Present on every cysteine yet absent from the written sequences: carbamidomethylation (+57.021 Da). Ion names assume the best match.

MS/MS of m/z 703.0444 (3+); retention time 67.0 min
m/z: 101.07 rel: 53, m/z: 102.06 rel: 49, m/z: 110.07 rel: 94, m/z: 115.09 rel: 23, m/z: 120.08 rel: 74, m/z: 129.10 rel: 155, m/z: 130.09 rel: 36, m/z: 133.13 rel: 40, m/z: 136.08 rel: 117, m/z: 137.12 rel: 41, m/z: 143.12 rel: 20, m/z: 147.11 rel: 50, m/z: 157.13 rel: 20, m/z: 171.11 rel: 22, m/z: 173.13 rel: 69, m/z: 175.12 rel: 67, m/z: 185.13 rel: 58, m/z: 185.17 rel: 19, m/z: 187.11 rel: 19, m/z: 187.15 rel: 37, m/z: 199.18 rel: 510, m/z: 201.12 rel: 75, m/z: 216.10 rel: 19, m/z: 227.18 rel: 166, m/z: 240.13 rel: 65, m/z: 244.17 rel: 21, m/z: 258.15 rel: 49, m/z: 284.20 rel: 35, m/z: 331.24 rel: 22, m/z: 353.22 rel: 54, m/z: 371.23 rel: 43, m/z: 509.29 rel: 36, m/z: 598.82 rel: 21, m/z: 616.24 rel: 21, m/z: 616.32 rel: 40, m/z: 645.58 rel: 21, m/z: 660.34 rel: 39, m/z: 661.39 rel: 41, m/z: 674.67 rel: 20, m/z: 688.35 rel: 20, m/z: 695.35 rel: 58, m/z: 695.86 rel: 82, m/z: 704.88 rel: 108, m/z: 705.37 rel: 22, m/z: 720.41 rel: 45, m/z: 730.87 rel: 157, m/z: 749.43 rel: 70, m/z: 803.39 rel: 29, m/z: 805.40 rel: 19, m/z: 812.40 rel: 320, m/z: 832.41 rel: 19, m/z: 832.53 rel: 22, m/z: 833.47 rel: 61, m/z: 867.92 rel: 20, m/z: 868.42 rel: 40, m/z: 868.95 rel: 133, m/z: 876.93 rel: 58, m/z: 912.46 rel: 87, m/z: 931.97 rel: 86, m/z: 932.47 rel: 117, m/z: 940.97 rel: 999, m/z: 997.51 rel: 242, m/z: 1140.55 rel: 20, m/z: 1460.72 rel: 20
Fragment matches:
101.07,Q immonium
102.06,E immonium
129.10,y1-H2O
130.09,y1-NH3
136.08,Y immonium
143.12,internal LG-CO
147.11,y1
157.13,internal IA-CO
171.11,internal LG
185.13,internal IA
199.18,a2
201.12,y2-NH3
227.18,b2
240.13,internal EK-H2O
258.15,internal EK
284.20,b3
331.24,y3
353.22,b4-H2O
371.23,b4
616.32,y10++
695.35,y12++
695.86,y12++ M+1
730.87,y13++
803.39,y14-H2O++
812.40,y14++
868.95,y15++
912.46,y16++
931.97,y17-H2O++
932.47,y17-H2O++ M+1
940.97,y17++
997.51,y18++
Top candidate: ILGSLYAASEDQEKRDIAK
ID confidence: very strong
Elemental formula: C91H151N25O32 | Monoisotopic mass: 2106.0957 Da | Precursor error: +7.4 ppm | Matched intensity: 76% | Source protein: RNA polymerase-associated protein CTR9 homolog (CTR9, Q6PD62) | Protein positions: 380-398 | Protein's organism: Homo sapiens | Neutral mass: 2106.111 Da

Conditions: Organism of origin: Homo sapiens. Recorded for this sample: strain: SH-SY5Y; material: cells; genotype: tetracycline-inducible TrkA expression, induced; treatment: NGF, unstimulated control (SILAC mix); method: Q Exactive, triple SILAC labelling; extract: TrkA interactome pull-down; silac time points: 0, 5, 10 min. Proteins were proteolysed with trypsin. Spectra were acquired by HCD fragmentation.